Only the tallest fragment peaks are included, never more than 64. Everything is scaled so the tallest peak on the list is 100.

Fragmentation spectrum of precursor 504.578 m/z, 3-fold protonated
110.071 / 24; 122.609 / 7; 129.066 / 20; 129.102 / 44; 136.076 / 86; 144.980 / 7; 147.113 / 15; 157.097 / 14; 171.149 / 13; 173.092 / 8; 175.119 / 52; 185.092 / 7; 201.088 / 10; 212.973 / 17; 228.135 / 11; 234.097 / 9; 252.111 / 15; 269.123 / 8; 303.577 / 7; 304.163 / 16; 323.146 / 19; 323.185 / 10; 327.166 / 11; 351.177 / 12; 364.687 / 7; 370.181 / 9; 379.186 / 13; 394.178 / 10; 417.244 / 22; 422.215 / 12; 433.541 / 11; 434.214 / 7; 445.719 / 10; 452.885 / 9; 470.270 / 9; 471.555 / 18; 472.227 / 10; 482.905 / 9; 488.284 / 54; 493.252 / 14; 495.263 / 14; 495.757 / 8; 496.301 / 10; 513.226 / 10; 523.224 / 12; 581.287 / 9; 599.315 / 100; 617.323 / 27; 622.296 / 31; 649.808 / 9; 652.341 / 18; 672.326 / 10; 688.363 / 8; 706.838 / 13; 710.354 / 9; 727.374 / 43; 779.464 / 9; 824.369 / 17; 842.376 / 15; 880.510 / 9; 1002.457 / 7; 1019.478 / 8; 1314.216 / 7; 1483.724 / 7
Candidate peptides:
1. VGGHAAEYGAE(-18.01)ALER (confidence 0.50)
Measured neutral mass: 1510.712 Da
Peak identities:
110.07	imm H
129.07	int GA
129.10	a_2
136.08	imm Y
157.10	b_2
173.09	int AE-CO
175.12	y_1
201.09	int AE
252.11	int GGH
304.16	y_2
323.15	int GGHA
323.19	a_4
327.17	y_6-NH3 2+
351.18	b_4
417.24	y_3
422.22	b_5
433.54	y_12 3+
445.72	y_8 2+
470.27	y_4-H2O
471.56	y_14 3+
488.28	y_4
493.25	b_6
581.29	y_11 2+
599.32	y_5
622.30	b_7
649.81	y_12 2+
652.34	y_6-H2O
706.84	y_14 2+
710.35	y_7-NH3
727.37	y_7
824.37	b_9-H2O
842.38	b_9
1002.46	y_9-NH3
1019.48	y_9

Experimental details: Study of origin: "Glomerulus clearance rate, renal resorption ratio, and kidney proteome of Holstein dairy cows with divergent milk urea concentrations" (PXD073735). Organism of origin: Bos taurus. The sample: strain: German Holstein; material: kidney cortex and medulla; medium: total mixed ration, 15% crude protein. Digestion enzyme: trypsin. Tandem mass spectra were obtained on Q Exactive HF.